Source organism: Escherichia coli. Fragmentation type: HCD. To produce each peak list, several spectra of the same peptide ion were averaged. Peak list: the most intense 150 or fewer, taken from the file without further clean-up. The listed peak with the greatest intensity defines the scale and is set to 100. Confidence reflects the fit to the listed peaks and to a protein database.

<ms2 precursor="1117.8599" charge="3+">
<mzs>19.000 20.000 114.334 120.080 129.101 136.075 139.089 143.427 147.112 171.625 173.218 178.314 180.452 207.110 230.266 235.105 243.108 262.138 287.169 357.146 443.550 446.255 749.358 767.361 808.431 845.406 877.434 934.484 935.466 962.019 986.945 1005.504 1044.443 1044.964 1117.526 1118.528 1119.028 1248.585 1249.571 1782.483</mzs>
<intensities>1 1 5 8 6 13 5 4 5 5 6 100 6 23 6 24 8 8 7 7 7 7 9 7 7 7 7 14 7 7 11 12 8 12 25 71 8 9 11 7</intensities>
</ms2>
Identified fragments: b2 at 235.105, a2 at 207.110, y9 at 934.484, imm. Y at 136.075, y10 at 1005.504, y18 2+ at 986.945, y12 isotope at 1249.571, y12 at 1248.585, y7 at 749.358, y19 2+ at 1044.443, imm. F at 120.080, y2 at 262.138, internal-NQ at 243.108, y4 at 446.255, y8 at 877.434, internal-NQN at 357.146, y1-H2O at 129.101, y1 at 147.112
Call: AYVTGGVNQNIFN[Deamidated]GYFEDLNEAGKDSTAIDK 0.75 / AYVTGGVN[Deamidated]QNIFNGYFEDLNEAGKDSTAIDK 0.05 / AYVTGGVNQN[Deamidated]IFNGYFEDLNEAGKDSTAIDK 0.05 / anything else 0.15
These differ only in where the modification sits.
Protein match: N-acetylneuraminate epimerase (nanM, P39371); Taxon: Escherichia coli